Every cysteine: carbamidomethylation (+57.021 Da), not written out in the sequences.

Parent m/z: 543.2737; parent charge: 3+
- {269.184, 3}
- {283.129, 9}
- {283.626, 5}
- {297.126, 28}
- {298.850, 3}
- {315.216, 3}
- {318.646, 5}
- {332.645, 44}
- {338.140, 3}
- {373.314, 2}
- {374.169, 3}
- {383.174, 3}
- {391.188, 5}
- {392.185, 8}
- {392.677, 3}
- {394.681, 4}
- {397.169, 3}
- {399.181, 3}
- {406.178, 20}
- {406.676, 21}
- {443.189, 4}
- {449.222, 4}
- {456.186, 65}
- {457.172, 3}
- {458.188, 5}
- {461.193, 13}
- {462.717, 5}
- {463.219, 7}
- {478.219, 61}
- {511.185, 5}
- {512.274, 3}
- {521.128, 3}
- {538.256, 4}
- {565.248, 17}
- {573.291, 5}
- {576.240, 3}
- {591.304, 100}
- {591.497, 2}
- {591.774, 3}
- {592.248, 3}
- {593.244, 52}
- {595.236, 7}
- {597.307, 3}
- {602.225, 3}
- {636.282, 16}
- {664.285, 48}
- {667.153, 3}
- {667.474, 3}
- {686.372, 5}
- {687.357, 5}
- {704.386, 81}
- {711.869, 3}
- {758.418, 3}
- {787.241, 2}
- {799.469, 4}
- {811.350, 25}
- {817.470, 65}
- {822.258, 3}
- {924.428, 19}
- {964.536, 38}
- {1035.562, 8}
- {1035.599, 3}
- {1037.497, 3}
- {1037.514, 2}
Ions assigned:
* 297.126 = b5++
* 332.645 = b6++
* 374.169 = y3-NH3
* 391.188 = y3
* 397.169 = b7-H2O++
* 406.178 = b7++
* 456.186 = b4
* 461.193 = y4-NH3
* 462.717 = b8++
* 478.219 = y4
* 565.248 = a5
* 573.291 = y5-H2O
* 591.304 = y5
* 593.244 = b5
* 636.282 = a6
* 664.285 = b6
* 686.372 = y6-H2O
* 687.357 = y6-NH3
* 704.386 = y6
* 799.469 = y7-H2O
* 811.350 = b7
* 817.470 = y7
* 924.428 = b8
* 964.536 = y8
* 1035.562 = y9
* 1037.514 = b9
Assignment: QVMD[-18.0106]HAFLLLSSER (75%)

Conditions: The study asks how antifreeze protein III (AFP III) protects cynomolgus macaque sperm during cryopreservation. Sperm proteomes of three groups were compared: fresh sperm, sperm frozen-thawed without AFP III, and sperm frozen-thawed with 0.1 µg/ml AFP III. Recorded for this sample: organism: Macaca fascicularis; material: sperm. Digested with trypsin. Instrument = timsTOF Pro.